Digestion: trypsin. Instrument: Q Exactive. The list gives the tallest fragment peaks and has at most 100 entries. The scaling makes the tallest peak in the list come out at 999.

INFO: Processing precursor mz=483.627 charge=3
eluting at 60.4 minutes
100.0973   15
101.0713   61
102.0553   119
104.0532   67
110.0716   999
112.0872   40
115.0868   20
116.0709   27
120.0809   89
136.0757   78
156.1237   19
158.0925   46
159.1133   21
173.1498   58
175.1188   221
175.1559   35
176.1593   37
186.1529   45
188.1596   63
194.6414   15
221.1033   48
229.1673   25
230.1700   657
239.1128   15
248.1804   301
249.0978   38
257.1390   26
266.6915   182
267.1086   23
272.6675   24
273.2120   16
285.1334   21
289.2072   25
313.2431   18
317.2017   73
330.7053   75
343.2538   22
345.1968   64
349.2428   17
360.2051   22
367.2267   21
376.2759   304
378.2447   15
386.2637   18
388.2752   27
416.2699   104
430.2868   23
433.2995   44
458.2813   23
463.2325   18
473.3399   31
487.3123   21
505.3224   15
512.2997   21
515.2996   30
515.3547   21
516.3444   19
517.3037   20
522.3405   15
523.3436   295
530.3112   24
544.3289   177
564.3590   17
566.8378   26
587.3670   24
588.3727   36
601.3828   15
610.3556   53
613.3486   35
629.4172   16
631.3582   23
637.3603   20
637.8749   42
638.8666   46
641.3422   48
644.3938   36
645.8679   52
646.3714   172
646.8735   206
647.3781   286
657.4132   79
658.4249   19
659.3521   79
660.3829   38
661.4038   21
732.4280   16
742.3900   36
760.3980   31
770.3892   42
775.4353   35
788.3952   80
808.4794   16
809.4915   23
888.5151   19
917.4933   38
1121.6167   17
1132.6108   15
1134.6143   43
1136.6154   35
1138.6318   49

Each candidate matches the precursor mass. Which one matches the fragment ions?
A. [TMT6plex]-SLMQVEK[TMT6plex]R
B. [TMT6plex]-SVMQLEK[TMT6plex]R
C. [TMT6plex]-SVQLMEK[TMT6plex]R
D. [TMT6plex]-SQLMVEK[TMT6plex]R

C fits best. Matched b and y fragment ions: 7 for A, 8 for B, 10 for C and 6 for D.

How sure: 0.99
Interpreted peaks:
Q immonium 101.0713
E immonium 102.0553
M immonium 104.0532
R-NH3 immonium 112.0872
y1-NH3 158.0925
y1 175.1188
whole tag 230.1700
y2²⁺ 266.6915
a1 289.2072
b1 317.2017
a2 388.2752
b2 416.2699
y2-NH3 515.3547
y6²⁺ 517.3037
b3 544.3289
y7²⁺ 566.8378
a4 629.4172
b7²⁺ 637.8749
y3-NH3 644.3938
b4 657.4132
y4-NH3 775.4353
y5-NH3 888.5151
b6 917.4933